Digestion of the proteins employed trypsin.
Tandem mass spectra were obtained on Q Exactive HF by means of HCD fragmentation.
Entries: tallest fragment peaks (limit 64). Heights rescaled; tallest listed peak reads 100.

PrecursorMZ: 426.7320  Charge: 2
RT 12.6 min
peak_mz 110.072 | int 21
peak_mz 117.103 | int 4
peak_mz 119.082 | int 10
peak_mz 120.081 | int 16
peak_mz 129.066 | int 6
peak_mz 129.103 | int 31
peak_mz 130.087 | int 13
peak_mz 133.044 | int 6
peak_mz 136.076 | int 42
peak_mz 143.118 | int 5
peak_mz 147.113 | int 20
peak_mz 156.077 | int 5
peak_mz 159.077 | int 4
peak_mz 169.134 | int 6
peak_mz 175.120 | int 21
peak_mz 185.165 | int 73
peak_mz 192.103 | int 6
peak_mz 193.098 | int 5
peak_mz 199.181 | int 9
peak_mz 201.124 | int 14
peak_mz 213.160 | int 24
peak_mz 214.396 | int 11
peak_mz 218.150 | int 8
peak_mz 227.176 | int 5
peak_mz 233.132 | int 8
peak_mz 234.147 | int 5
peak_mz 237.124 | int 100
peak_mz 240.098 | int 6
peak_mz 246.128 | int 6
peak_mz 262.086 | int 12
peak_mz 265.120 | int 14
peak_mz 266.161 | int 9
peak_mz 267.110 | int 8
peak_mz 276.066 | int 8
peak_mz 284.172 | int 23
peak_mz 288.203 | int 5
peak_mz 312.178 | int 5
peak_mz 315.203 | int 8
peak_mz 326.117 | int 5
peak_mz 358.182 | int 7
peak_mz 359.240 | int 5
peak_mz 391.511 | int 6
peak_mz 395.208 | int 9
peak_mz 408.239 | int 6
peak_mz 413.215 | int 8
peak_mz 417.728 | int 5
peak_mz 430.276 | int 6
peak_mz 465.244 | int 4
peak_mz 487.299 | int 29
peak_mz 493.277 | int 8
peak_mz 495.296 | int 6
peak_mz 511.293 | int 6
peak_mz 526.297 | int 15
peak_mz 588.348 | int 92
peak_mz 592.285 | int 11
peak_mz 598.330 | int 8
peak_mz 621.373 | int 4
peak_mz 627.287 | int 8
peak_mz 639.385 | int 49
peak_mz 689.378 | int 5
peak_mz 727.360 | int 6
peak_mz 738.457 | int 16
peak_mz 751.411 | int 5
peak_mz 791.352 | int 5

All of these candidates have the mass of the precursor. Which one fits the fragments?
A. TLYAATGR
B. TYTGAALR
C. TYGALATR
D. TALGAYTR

B. Matched b and y ions by option: 2 for A, 8 for B, 5 for C and 2 for D.

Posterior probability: 99%
Ion assignments:
mz,ion
175.12,y(1)
288.20,y(2)
359.24,y(3)
430.28,y(4)
487.30,y(5)
588.35,y(6)
751.41,y(7)
265.12,b(2)
237.12,a(2)
417.73,prec-H2O(2+)
136.08,Y immonium